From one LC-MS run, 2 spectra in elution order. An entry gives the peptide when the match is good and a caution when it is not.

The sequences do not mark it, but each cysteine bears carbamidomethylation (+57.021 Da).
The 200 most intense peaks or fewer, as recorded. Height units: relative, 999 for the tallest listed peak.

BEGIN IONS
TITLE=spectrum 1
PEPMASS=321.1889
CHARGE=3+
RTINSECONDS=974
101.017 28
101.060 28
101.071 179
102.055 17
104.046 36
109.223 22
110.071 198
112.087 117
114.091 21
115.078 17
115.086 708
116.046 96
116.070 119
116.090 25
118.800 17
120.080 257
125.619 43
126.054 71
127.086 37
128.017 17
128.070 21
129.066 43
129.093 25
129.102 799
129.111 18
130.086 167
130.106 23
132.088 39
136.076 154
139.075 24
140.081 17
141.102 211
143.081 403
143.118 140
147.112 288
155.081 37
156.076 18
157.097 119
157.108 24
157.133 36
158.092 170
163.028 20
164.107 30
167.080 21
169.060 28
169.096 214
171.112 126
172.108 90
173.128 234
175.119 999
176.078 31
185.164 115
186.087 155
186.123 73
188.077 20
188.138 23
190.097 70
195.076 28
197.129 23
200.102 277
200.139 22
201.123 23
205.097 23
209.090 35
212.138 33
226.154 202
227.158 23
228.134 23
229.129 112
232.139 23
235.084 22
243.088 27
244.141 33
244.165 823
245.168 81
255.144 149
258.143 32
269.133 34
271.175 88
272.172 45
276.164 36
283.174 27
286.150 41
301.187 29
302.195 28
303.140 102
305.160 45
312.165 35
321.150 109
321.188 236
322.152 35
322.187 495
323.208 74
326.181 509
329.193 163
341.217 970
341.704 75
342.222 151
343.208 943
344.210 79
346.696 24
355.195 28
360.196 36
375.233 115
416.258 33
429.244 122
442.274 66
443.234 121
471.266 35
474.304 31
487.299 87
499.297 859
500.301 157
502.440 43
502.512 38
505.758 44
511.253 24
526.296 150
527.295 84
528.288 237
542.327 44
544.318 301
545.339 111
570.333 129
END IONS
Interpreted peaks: no ion series assigned
ID: unidentified

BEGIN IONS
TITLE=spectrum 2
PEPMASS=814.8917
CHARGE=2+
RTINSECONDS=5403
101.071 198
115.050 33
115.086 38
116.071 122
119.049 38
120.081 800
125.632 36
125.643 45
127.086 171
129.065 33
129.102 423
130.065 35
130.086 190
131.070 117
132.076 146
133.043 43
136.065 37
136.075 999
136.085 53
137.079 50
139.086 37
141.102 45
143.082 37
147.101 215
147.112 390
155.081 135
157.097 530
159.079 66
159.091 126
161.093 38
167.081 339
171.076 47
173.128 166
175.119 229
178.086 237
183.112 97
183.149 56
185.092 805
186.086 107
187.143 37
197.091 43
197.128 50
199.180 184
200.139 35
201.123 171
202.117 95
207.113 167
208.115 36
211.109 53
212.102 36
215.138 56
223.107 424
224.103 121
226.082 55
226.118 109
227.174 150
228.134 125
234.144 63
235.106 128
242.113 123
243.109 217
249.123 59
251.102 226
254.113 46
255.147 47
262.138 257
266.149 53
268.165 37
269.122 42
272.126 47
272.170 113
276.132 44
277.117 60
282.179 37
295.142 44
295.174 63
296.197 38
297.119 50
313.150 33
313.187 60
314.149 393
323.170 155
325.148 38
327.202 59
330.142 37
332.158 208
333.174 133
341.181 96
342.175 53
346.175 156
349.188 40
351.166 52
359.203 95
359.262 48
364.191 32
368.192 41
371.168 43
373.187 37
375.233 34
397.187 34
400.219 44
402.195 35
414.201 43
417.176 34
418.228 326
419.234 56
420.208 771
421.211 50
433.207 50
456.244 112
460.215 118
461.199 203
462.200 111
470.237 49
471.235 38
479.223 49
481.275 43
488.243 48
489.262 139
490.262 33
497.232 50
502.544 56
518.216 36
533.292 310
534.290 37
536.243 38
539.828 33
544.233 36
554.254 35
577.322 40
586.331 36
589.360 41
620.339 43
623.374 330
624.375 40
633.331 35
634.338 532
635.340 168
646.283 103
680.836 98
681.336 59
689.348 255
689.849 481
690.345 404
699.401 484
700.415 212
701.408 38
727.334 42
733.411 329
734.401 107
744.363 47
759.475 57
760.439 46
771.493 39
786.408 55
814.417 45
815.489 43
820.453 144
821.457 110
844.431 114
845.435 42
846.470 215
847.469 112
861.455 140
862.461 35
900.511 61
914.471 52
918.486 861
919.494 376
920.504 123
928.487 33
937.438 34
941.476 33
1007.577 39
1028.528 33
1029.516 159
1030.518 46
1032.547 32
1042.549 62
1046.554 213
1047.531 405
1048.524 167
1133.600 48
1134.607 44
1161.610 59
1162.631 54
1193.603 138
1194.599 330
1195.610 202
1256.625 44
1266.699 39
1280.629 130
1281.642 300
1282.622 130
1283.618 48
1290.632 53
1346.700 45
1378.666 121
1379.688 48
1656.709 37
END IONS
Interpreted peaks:
- y1 +K, 147.112
- y2 +D, 262.138
- y3 +A, 333.174
- y4 +S, 420.208
- y5 +I, 533.292
- y6 +T, 634.338
- y7 +V, 733.411
- y8 +Q, 861.455
- y9 +G, 918.486
- y10 +Q[+0.9840], 1047.531
- y11 +F, 1194.599
- y12 +S, 1281.642
- y13 +P, 1378.666
- y13^2, 689.849
- b2 +YS, 251.102
- y1-H2O, 129.102
- y1-NH3, 130.086
- y4-H2O, 402.195
- y8-NH3, 844.431
- y10-H2O, 1029.516
- y13-H2O^2, 680.836
- b3-H2O, 330.142
- b4-H2O, 417.176
- a2, 223.107
- internal-SP-CO, 157.097
- internal-SP-H2O, 167.081
- internal-VT-CO, 173.128
- internal-VT-H2O, 183.112
- internal-SP, 185.092
- internal-GQ, 186.086
- internal-TI-CO, 187.143
- internal-TI-H2O, 197.128
- internal-QV-CO, 200.139
- internal-VT, 201.123
- internal-SF-CO, 207.113
- internal-TI, 215.138
- internal-QV, 228.134
- internal-SF, 235.106
- internal-FQ[+0.9840]-CO, 249.123
- internal-SPS-H2O, 254.113
- internal-SPS, 272.126
- internal-FQ[+0.9840], 277.117
- internal-PSF-H2O, 314.149
- internal-PSF, 332.158
- internal-PSFQ[+0.9840], 461.199
- internal-FQ[+0.9840]GQ, 462.200
- internal-PSFQ[+0.9840]GQ, 646.283
- imm. Q, 101.071
- imm. F, 120.081
- imm. Y, 136.075
- imm. Y iso1, 137.079
- internal-SF-CO iso1, 208.115
- y4 iso1, 421.211
- y5 iso1, 534.290
- y6 iso1, 635.340
- y13-H2O^2 iso1, 681.336
- y13^2 iso1, 690.345
- y8-NH3 iso1, 845.435
- y8 iso1, 862.461
- y9 iso1, 919.494
- y9 iso2, 920.504
- y10-H2O iso1, 1030.518
- y11 iso1, 1195.610
ID: YSPSFQ[+0.9840]GQVTISADK
Estimated probability: 0.98
Monoisotopic mass: 1627.7730 Da; Cleavages seen: 13 of 14; From protein: Immunoglobulin heavy variable 5-51 (IGHV5-51, A0A0C4DH38)

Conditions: Species in the dataset: Mycobacterium tuberculosis and Homo sapiens. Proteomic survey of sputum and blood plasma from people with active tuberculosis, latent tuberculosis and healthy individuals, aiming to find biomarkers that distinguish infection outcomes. Sample conditions: extract: FASP tryptic digest. Cleaved with trypsin. MS instrument: Q Exactive | fragmentation: HCD.